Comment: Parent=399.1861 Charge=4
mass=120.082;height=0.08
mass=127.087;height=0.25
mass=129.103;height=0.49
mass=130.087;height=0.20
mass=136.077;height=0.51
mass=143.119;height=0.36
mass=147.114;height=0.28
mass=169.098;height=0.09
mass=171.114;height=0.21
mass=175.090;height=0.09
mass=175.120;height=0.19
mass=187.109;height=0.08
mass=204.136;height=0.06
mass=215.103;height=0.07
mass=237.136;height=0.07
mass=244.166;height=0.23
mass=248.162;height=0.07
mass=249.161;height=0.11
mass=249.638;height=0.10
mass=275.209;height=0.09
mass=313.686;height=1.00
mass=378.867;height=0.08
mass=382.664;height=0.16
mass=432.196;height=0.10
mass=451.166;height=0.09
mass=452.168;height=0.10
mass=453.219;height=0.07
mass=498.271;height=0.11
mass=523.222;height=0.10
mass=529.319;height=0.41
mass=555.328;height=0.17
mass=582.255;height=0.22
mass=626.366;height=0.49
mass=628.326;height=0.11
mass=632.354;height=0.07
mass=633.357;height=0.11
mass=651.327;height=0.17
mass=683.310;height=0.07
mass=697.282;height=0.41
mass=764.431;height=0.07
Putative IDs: {"VHDAGHM[Oxidation]VPM[Oxidation]DQPK": "highly likely, 90%"}
Precursor error: +4.9 ppm
Matched intensity: 20%
Order not shown by the fragments: V1-H2, D3-M7, P9-Q12
Ion assignments:
129.103 → y1-H2O
130.087 → y1-NH3
147.114 → y1
237.136 → b2
244.166 → y2
382.664 → b7 2+
432.196 → b8 2+

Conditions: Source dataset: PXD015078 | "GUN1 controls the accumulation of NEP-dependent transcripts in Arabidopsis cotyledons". The sample was sourced from Arabidopsis thaliana. Experimental condition: strain: Col-0; genotype: wild type; material: seedlings (cotyledons); treatment: lincomycin; time: 6 days after sowing; extract: soluble protein fraction. The digest was prepared with trypsin. MS used: Q Exactive.